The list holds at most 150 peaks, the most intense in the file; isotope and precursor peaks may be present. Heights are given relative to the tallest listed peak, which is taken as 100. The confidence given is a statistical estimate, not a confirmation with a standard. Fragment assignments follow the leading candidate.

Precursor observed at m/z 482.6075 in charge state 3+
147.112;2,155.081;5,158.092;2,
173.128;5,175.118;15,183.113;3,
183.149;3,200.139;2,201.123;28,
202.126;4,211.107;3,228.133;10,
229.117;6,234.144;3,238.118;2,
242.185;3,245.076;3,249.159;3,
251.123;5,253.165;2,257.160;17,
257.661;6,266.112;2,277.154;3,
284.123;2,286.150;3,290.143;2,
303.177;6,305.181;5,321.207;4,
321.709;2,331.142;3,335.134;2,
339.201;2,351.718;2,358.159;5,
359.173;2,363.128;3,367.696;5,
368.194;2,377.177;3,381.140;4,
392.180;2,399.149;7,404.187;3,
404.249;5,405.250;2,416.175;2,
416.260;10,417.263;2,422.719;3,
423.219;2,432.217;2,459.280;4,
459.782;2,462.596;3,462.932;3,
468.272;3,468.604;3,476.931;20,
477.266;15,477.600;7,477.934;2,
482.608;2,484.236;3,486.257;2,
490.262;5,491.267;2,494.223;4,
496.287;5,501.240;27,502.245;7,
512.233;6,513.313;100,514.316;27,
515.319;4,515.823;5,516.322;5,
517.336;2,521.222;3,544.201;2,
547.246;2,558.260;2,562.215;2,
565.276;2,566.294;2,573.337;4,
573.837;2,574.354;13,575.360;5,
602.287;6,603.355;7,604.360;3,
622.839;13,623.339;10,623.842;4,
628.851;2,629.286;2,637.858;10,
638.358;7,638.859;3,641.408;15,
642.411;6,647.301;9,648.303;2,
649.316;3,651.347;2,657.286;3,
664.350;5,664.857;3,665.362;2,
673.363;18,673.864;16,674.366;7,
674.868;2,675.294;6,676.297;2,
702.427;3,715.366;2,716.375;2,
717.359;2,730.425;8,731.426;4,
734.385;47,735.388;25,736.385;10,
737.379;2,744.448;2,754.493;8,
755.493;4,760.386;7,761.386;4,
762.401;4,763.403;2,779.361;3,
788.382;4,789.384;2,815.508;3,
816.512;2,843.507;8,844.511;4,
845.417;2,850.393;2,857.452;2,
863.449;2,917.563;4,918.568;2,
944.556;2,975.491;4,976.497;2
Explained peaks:
y1-NH3	158.092
y1	175.118
y4++	257.160
y4++ 13C	257.661
b2-NH3	284.123
y2-NH3	286.150
y2	303.177
y5++	321.207
y5++ 13C	321.709
internal PIQ	339.201
internal EDL	358.159
internal DLY	392.180
b3-NH3	399.149
internal YLK	405.250
b3	416.175
y3	416.260
y3 13C	417.263
y7++	459.280
y7++ 13C	459.782
prec-NH3+++	476.931
prec-NH3+++ 13C	477.266
prec-NH3+++ 13C2	477.600
prec-NH3+++ 13C3	477.934
prec+++	482.608
y4-NH3	496.287
b4-NH3	512.233
y4	513.313
y4 13C	514.316
y4 13C2	515.319
y8++	515.823
y8++ 13C	516.322
internal EDLY	521.222
y9++	573.337
y9++ 13C	573.837
y10-H2O++	628.851
y10++	637.858
y10++ 13C	638.358
y10++ 13C2	638.859
y5	641.408
y5 13C	642.411
b5-NH3	675.294
b5-NH3 13C	676.297
y6	754.493
y6 13C	755.493
b6-NH3	788.382
b6-NH3 13C	789.384
Best match: [Carbamyl]-KEDLYLKPIQR
Match confidence: very strong
Chemical formula: C65H108N18O19; Theoretical neutral mass: 1444.8038 Da; Mass error: -2.2 ppm; Share of listed intensity explained: 41%; Residues the ladder does not order: none

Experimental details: Origin (species): Homo sapiens. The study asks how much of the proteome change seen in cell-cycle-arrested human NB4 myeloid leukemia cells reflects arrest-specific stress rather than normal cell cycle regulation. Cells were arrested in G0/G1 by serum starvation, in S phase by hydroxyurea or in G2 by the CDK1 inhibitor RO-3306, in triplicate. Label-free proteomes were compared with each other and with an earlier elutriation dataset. Recorded for this sample: strain: NB4; material: cells; medium: RPMI-1640; method: label-free nanoLC-MS/MS, Q Exactive, Top10 HCD. Digestion was done with trypsin. The data were collected using HCD fragmentation.